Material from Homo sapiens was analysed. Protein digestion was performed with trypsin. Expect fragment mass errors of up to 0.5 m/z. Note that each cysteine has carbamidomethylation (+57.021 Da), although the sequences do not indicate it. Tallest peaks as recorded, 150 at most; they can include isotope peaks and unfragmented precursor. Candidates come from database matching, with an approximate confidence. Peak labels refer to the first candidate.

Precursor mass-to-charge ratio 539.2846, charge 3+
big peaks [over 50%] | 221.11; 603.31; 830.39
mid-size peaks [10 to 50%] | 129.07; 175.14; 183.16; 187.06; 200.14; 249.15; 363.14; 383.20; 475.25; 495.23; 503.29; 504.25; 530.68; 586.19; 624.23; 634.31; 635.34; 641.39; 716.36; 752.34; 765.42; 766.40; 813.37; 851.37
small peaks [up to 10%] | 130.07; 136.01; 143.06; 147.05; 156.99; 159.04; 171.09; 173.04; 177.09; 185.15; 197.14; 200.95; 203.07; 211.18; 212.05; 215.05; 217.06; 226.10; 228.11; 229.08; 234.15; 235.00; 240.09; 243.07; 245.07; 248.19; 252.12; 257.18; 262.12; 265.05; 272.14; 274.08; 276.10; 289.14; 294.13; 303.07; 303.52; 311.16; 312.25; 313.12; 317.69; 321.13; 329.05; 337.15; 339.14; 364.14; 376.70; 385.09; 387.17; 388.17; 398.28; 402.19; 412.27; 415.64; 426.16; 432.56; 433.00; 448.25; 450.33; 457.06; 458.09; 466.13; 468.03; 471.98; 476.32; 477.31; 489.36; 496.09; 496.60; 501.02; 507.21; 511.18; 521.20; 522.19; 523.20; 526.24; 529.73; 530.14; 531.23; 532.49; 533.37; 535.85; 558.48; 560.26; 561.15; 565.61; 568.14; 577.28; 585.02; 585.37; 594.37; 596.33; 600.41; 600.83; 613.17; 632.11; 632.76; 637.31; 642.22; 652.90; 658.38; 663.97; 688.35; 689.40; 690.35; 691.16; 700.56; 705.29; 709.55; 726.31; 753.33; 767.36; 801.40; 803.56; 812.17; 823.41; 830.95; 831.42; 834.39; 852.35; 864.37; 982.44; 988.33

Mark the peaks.
175.14 y1+ +R, 402.19 y3+ +VK, 503.29 y4+ +T, 634.31 y5+ +M, 765.42 y6+ +M, 383.20 y6++, 864.37 y7+ +V, 495.23 b4+, 624.23 b5+ +E, 752.34 b6+ +Q, 851.37 b7+ +V, 426.16 b7++, 982.44 b8+ +M, 240.09 a2+, 339.14 a3+, 533.37 precursor-H2O+++, 635.34 y5+ M+1, 753.33 b6+ M+1, 766.40 y6+ M+1, 852.35 b7+ M+1

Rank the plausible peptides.
(-17.03)-QRVQEQVMMTVKR
Confidence: 0.99

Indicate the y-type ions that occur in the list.
y1, y3, y4, y5, y6 and y7.

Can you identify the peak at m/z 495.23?
Peak m/z 495.23 -> b4+: the first 4 residues (QRVQ), charge 1+.

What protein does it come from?
Plakophilin-1 (PKP1, Q13835), residues 39 to 51.

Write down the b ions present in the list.
b4, b5, b6, b7 and b8.